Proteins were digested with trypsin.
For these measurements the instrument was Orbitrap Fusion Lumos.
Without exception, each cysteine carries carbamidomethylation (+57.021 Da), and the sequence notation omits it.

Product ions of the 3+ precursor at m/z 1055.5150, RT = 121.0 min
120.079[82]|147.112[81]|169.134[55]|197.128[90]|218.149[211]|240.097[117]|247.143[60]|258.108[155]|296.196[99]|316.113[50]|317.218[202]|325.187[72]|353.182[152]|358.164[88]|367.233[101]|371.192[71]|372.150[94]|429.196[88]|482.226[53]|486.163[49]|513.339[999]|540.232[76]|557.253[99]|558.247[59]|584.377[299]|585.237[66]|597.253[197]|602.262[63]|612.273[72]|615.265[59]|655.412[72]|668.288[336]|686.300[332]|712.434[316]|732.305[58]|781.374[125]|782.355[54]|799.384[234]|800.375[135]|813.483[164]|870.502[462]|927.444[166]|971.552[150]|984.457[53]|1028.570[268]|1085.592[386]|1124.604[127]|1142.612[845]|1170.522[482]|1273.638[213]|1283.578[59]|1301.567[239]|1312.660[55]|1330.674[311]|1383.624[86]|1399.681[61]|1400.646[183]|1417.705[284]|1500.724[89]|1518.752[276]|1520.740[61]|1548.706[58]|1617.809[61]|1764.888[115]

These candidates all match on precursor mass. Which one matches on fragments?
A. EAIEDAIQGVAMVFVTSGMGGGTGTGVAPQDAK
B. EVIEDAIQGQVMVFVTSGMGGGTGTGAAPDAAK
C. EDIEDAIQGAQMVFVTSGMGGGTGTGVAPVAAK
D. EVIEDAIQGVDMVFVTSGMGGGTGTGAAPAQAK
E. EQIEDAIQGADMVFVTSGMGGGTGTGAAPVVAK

EQIEDAIQGADMVFVTSGMGGGTGTGAAPVVAK, option E. The matched b and y ions number 4 for A, 2 for B, 20 for C, 3 for D and 28 for E.

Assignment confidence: 99%
Peak identities:
120.08	imm F
147.11	y1
169.13	internal-PV-CO
197.13	internal-PV
218.15	y2
240.10	b2-H2O
247.14	internal-VF
258.11	b2
296.20	internal-PVV
316.11	internal-EDA
317.22	y3
353.18	b3-H2O
367.23	internal-APVV
371.19	b3
372.15	internal-QGAD
429.20	internal-IEDA
482.23	b4-H2O
513.34	y5
584.38	y6
597.25	b5-H2O
615.27	b5
655.41	y7
668.29	b6-H2O
686.30	b6
712.43	y8
781.37	b7-H2O
782.36	b7-NH3
799.38	b7
813.48	y9
870.50	y10
927.44	b8
971.55	y11
984.46	b9
1028.57	y12
1085.59	y13
1124.60	y14-H2O
1142.61	y14
1170.52	b11
1301.57	b12
1312.66	y16-H2O
1330.67	y16
1399.68	y17-H2O
1400.65	b13
1417.71	y17
1518.75	y18
1617.81	y19
1764.89	y20